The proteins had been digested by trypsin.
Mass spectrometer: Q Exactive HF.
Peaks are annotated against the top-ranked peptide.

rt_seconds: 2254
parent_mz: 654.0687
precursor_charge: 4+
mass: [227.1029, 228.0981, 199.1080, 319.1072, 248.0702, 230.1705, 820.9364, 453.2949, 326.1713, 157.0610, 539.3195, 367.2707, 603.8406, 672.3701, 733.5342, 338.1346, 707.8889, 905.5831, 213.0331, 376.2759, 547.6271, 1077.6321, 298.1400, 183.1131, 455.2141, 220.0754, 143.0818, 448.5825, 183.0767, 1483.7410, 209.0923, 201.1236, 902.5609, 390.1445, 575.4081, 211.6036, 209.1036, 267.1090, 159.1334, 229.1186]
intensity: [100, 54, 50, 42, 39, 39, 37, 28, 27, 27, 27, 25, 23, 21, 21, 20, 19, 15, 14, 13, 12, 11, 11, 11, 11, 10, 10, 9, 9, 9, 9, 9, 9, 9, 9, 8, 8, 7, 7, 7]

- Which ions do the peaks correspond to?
    143.0818 AA internal
  199.1080 EP-CO internal
  201.1236 EV-CO internal
  209.0923 EP-H2O internal
  209.1036 AH internal
  220.0754 a2
  227.1029 EP internal
  229.1186 EV internal
  230.1705 tag ion
  248.0702 b2
  267.1090 HE internal
  298.1400 AEP internal
  319.1072 b3
  326.1713 PEV internal
  367.2707 y2²⁺
  376.2759 y1
  390.1445 b4
  448.5825 y8³⁺
  453.2949 y4²⁺
  455.2141 EPEV internal
  539.3195 y6²⁺
  547.6271 y11³⁺
  603.8406 y7²⁺
  672.3701 y8²⁺
  707.8889 y9²⁺
  733.5342 y2
  820.9364 y11²⁺
  905.5831 y4
  1077.6321 y6

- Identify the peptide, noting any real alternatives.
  {"SC[+57.0215]AAEPEVEPEAHEGDGDK[+229.1629]K[+229.1629]": "near certain, 99%"}

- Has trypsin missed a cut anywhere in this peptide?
  Missed after K19; count 1.